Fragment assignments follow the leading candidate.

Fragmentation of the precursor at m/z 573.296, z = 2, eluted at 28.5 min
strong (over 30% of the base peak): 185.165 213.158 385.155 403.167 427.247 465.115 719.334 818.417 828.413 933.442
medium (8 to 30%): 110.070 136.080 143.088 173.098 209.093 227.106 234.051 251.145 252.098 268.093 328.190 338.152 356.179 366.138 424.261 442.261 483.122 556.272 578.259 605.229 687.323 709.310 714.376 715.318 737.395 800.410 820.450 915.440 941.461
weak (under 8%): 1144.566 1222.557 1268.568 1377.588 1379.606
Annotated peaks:
719.334: y6
818.417: y7
933.442: y8
213.158: b2
328.190: b3
427.247: b4
185.165: a2
Best candidate: VLDVGGNC[+57.0215]RR (high, 90%)
Theoretical neutral mass: 1144.5771 Da; Bonds covered: 3 of 9; Order taken from the database: V1-L2, G5-R10

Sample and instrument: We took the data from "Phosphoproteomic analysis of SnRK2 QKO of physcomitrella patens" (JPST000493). Conditions of this sample: organism: Physcomitrella patens. Protein digestion was performed with trypsin. Instrument = TripleTOF 5600.